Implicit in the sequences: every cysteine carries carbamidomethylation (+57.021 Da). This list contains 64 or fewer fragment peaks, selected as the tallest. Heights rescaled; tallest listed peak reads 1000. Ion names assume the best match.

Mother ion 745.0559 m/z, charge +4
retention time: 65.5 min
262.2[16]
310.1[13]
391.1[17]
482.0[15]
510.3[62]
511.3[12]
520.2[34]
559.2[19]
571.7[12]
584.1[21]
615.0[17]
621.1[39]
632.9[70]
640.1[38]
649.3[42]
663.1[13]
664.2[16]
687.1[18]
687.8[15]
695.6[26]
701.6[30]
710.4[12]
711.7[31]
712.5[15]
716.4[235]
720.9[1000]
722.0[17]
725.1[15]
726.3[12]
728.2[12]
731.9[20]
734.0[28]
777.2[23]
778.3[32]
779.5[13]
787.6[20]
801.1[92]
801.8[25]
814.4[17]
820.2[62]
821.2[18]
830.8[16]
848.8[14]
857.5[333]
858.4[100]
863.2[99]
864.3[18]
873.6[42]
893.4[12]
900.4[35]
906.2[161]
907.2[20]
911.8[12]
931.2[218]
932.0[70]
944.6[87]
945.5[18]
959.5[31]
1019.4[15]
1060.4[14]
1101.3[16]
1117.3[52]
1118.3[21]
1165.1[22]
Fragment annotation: y4 520.2 | y5 +E 649.3 | y6 +E 778.3 | y9 +GS(+79.97)D 1117.3 | y10 2+ +F 632.9 | b15 2+ 801.1 | b16 2+ +L 857.5 | b17 2+ +F 931.2 | b18 2+ +G 959.5 | b21 2+ +S(+79.97)DE 1165.1 | b23 3+ +EE 863.2 | b24 3+ +E 906.2 | y9-H3PO4 2+ 510.3 | b24-H3PO4 3+ 873.6 | b25 3+ or y25-H2O 3+ 944.6 | p-H3PO4 4+ 720.9 | y6 13C 779.5 | y9 13C 1118.3
Assignment: KGATPAEDDEDKDIDLFGS(+79.97)DEEEEDK
Match confidence: 99%
Modified residues: phosphorylation on S19; Elemental formula: C119H182N29O58P; Calculated monoisotopic mass: 2976.1921 Da; Bond coverage: 9 of 25; Protein's organism: Mus musculus; Observed mass: 2976.194 Da; Order not shown by the fragments: K1-D15, S19-D20, D25-K26

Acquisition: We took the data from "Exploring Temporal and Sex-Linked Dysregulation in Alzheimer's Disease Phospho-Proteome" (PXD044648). The sample originates from Mus musculus. Experimental condition: material: hippocampus; time: 9 months of age; extract: TiO2-enriched phosphopeptides. Digestion was done with trypsin. MS/MS on LTQ Orbitrap Elite, fragmentation by CID. Fragment m/z values are accurate only to about 0.5.